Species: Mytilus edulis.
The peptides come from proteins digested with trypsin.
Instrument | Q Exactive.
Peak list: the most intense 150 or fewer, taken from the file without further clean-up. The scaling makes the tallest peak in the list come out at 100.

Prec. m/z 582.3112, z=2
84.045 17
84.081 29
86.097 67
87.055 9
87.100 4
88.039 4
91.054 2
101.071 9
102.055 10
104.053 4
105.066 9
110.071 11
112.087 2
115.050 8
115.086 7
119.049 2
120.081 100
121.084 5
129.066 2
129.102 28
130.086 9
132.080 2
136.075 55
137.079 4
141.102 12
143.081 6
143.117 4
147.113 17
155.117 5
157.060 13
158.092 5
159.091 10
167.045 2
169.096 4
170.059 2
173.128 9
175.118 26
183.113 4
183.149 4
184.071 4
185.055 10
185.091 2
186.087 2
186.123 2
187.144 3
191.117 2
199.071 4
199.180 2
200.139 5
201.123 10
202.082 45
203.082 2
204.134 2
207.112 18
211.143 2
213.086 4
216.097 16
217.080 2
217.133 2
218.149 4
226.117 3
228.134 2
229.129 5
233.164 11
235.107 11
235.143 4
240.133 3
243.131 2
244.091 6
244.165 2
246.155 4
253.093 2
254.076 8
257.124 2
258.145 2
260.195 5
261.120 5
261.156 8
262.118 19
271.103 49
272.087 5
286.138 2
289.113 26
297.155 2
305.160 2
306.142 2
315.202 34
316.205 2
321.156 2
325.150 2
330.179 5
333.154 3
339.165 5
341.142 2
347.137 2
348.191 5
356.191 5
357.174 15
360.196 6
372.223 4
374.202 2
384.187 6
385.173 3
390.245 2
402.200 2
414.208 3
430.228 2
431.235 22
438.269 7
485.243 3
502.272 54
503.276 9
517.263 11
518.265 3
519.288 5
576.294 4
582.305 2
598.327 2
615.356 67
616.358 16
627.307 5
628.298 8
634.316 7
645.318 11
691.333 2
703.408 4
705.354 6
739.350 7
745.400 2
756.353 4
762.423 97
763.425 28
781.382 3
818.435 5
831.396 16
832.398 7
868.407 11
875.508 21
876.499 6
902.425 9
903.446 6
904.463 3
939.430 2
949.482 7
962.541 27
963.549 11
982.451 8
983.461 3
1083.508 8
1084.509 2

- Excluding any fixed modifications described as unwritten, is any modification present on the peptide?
  None to report.

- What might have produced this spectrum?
  SNSLFLAANAR [near certain, 99%]

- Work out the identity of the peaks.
  120.08 = immonium F, 762.42 = y7, 615.36 = y6, 86.10 = immonium L/I, 502.27 = y5, 271.10 = b3-H2O, 202.08 = b2, 763.43 = y7 isotope, 962.54 = y9, 289.11 = b3, 175.12 = y1, 431.24 = y4, 875.51 = y8, 616.36 = y6 isotope, 645.32 = b6-NH3, 233.16 = int LF-CO, 963.55 = y9 isotope, 185.06 = b2-NH3, 201.12 = int SL, 503.28 = y5 isotope, 173.13 = int SL-CO, 87.06 = immonium N, 261.16 = int LF, 115.09 = int AA-CO, 360.20 = y3, 143.08 = int AA, 384.19 = b4-H2O, 272.09 = b3-NH3, 330.18 = int SLF-H2O, 261.12 = a3, 158.09 = y1-NH3, 348.19 = int SLF, 121.08 = immonium F isotope, 229.13 = y2-NH3, 184.07 = b2-H2O, 87.10 = immonium L/I isotope, 246.16 = y2, 183.11 = int SL-H2O, 414.21 = y4-NH3, 385.17 = b4-NH3, 485.24 = y5-NH3, 598.33 = y6-NH3, 257.12 = int AAN, 374.20 = a4, 112.09 = immonium R-NH3, 745.40 = y7-NH3, 402.20 = b4, 186.09 = int AN